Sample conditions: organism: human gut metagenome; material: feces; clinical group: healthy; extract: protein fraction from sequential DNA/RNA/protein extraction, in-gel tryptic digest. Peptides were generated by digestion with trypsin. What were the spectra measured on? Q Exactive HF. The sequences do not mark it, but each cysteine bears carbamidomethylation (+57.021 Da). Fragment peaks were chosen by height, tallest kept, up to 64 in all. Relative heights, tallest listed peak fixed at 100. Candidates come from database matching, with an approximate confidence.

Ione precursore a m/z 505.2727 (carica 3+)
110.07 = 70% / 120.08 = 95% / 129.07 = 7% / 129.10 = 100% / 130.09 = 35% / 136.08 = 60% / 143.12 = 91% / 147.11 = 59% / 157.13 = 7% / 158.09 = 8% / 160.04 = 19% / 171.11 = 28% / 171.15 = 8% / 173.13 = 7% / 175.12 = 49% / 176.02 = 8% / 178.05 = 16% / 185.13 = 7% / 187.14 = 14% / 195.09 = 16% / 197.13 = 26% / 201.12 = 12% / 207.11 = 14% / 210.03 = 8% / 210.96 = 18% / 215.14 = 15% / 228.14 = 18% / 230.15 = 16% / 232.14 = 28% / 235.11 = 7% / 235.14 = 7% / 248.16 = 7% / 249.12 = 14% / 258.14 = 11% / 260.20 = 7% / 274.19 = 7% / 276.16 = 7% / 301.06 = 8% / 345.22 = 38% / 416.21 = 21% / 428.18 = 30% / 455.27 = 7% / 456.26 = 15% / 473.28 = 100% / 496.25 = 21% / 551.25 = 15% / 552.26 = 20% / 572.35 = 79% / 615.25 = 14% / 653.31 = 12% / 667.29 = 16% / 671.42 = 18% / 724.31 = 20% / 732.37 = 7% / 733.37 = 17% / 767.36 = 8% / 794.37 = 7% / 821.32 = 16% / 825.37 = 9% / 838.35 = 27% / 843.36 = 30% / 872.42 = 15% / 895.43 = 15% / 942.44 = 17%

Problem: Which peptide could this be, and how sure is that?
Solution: TKGEPGTGDVVQAVR
Reliability: 0.99

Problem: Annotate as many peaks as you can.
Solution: 158.09 -> y1-NH3, 175.12 -> y1, 230.15 -> b2, 274.19 -> y2, 345.22 -> y3, 416.21 -> b4, 428.18 -> int PGTGD, 455.27 -> y4-H2O, 456.26 -> y4-NH3, 473.28 -> y4, 572.35 -> y5, 671.42 -> y6, 825.37 -> b9-H2O, 942.44 -> b10

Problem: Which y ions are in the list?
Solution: y1, y2, y3, y4, y5 and y6.

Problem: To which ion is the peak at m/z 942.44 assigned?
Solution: The ion b10 accounts for m/z 942.44: the first 10 residues (TKGEPGTGDV), charge 1+.